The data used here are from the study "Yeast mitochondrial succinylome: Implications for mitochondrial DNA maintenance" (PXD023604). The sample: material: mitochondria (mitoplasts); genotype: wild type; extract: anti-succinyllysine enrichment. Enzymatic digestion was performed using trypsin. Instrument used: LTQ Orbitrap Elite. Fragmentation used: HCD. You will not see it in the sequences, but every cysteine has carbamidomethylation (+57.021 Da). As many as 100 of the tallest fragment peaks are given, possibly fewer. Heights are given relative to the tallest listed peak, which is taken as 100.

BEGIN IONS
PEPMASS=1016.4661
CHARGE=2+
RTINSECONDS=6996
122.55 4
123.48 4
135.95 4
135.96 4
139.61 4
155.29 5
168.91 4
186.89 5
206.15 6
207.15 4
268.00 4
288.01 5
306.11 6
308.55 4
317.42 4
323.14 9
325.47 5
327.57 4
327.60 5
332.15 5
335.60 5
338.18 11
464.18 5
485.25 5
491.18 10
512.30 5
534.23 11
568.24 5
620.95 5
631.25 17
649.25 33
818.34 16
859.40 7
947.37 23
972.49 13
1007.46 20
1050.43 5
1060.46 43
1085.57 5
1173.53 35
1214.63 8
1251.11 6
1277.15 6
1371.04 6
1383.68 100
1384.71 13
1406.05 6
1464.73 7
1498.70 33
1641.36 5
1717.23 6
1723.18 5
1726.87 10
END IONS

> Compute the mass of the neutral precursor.
The calculation (m/z − 1.00728) × 2 returns 2030.918 Da.

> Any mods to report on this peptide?
Yes, it is modified: oxidation on M3 and succinylation on K4.

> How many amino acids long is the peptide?
Its length is 16 residues.

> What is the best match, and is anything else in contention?
- GTM[+15.9949]K[+100.0160]DPIIIESYDDYR	high

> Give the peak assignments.
b3+ = 306.11 | y2+ = 338.18 | int(M[+15.9949]K[+100.0160]D) = 491.18 | b4+ = 534.23 | y4+ = 568.24 | b5-H2O+ = 631.25 | b5+ = 649.25 | y6+ = 818.34 | b7+ = 859.40 | y7+ = 947.37 | b8+ = 972.49 | precursor-H2O++ = 1007.46 | y8+ = 1060.46 | b9+ = 1085.57 | y9+ = 1173.53 | b10+ = 1214.63 | y11+ = 1383.68 | b12+ = 1464.73 | y12+ = 1498.70

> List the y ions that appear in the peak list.
y2, y4, y6, y7, y8, y9, y11 and y12.

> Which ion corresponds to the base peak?
That peak, m/z 1383.68, is y11+: the last 11 residues (PIIIESYDDYR), charge 1+.

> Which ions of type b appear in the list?
b3, b4, b5, b7, b8, b9, b10 and b12.